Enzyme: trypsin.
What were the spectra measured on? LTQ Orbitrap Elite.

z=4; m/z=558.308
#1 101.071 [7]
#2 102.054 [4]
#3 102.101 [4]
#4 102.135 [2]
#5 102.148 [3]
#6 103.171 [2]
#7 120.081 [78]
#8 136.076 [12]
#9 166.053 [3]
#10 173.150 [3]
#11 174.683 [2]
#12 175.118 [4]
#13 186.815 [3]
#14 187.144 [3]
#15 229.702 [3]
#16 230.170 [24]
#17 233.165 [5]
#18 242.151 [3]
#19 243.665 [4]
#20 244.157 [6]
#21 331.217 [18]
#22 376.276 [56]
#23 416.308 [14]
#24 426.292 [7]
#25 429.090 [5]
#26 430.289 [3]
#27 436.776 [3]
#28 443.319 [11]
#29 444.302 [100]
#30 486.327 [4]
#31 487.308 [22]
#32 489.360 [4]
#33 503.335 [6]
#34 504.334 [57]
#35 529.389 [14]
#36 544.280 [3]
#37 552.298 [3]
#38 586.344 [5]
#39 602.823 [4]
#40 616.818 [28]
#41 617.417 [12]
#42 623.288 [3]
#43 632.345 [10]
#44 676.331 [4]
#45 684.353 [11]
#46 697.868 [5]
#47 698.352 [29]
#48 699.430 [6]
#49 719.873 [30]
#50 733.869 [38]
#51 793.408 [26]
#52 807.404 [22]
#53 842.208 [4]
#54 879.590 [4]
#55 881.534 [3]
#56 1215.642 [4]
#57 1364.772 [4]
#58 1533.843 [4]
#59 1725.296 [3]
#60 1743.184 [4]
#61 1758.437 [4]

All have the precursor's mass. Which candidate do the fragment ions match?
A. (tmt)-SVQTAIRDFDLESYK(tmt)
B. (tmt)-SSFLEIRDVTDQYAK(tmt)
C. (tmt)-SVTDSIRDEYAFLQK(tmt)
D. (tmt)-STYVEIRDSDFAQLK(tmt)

Result: C, (tmt)-SVTDSIRDEYAFLQK(tmt). Number of matched b and y ions: 1 for A, 1 for B, 9 for C and 5 for D.

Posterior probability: 99%
Ion assignments:
imm. Q	101.071
imm. E	102.054
imm. F	120.081
imm. Y	136.076
whole tag	230.170
internal LQ	242.151
y2-NH3++	244.157
y1	376.276
y2-H2O	486.327
y2-NH3	487.308
y2	504.334
b8++	552.298
b9++	616.818
y3	617.417
b4	632.345
b10++	698.352
b11++	733.869
b12++	807.404